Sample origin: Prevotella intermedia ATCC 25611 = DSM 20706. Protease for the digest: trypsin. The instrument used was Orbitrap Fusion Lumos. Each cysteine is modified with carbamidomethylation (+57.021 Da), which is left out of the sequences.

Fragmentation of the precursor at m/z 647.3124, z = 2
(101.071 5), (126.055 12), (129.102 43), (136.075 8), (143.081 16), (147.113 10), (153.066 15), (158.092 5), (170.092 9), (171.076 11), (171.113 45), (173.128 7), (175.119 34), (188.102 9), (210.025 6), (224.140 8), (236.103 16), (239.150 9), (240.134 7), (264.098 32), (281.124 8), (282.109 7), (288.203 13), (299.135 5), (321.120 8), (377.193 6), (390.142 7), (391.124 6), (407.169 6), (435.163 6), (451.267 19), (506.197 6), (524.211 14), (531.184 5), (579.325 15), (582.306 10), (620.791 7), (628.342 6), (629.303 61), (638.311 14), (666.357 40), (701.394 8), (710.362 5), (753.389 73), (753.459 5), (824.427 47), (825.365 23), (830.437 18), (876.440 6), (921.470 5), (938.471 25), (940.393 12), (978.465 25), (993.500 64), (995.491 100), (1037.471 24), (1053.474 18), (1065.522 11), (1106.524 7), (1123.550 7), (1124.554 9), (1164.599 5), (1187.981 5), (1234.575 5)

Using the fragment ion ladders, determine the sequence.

Precursor: m/z 647.3124; charge: 2+; neutral mass: 1292.610 Da.

With water plus a proton (19.018) as the starting point, the y ladder from the C-terminus reads:
y1 175.119: +156.101 = R
y2 288.203: +113.084 = L/I
y3 451.267: +163.064 = Y
y4 579.325: +128.058 = Q
y5 666.357: +87.032 = S
y6 753.389: +87.032 = S
y7 824.427: +71.038 = A
y8 938.471: +114.044 = N
y9 995.491: +57.020 = G
y10 1123.550: +128.059 = Q
Final y -> MH+: 170.07 = Q with the terminal +42.01

Take a proton (1.007) as the start and read the b series from the N-terminus:
b1 171.076: +170.069 = Q with the terminal +42.01
b2 299.135: +128.059 = Q

Sequence matched: (ac)-QQGNASSQYLR (theoretical mass 1292.611 Da). Telling L from I takes more than these masses.

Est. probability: 85%
Annotated peaks: imm. Q (101.071), imm. Y (136.075), a1 (143.081), y1-NH3 (158.092), b1 (171.076), y1 (175.119), b2-H2O (281.124), b2-NH3 (282.109), y2 (288.203), b2 (299.135), y3 (451.267), b5-NH3 (524.211), y4 (579.325), p-H2O²⁺ (638.311), y5 (666.357), y6 (753.389), y7 (824.427), y8 (938.471), y9-NH3 (978.465), y9 (995.491), y10-NH3 (1106.524), y10 (1123.550), y10 M+1 (1124.554)